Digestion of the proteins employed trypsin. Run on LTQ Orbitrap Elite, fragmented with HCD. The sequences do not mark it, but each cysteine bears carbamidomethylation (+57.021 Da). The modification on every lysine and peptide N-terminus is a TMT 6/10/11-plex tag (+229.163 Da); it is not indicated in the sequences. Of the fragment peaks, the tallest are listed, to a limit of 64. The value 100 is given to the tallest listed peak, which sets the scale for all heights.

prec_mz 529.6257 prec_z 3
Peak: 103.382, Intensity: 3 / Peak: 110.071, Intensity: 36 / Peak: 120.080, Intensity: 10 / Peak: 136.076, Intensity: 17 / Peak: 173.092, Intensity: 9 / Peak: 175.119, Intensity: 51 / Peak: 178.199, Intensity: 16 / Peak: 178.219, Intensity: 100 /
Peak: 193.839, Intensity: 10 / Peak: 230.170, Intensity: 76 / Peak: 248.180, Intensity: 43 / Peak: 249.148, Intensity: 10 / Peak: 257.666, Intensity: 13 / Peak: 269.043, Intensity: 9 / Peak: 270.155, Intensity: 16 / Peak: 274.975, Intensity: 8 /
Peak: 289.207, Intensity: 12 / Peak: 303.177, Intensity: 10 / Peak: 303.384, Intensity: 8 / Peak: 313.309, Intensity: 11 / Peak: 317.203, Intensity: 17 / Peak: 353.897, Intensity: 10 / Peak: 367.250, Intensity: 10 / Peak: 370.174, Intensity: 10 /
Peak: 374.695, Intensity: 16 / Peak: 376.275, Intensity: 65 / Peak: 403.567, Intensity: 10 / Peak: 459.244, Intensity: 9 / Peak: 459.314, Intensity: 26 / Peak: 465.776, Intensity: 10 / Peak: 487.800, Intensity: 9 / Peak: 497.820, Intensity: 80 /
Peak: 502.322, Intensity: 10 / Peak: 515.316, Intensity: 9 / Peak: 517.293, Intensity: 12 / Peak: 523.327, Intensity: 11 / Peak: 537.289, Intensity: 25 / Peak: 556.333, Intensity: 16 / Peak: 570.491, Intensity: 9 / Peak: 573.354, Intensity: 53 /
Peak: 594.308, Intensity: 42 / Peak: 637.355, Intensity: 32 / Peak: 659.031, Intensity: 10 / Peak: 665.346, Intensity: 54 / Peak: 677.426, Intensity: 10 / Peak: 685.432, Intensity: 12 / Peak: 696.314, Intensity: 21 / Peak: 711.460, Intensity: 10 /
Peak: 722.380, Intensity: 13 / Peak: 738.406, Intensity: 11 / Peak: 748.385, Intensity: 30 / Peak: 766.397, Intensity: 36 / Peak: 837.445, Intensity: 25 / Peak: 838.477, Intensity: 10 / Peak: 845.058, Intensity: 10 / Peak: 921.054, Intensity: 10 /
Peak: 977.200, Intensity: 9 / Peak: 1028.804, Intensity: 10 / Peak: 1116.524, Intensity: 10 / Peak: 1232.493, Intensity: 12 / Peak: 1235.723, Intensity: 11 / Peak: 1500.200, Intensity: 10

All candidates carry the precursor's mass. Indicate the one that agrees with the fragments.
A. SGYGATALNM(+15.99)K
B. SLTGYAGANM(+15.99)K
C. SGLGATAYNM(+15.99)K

Option A. The matched b and y ions number 7 for A, 3 for B and 3 for C.

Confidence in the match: 99%
Marked peaks:
| m/z | ion |
|---|---|
| 136.076 | Imm-Y |
| 230.170 | tag ion |
| 289.207 | a1 |
| 317.203 | b1 |
| 376.275 | y1 |
| 459.314 | y2-CH4SO |
| 537.289 | b3 |
| 573.354 | y3-CH4SO |
| 594.308 | b4 |
| 637.355 | y3 |
| 665.346 | b5 |
| 748.385 | b6-H2O |
| 766.397 | b6 |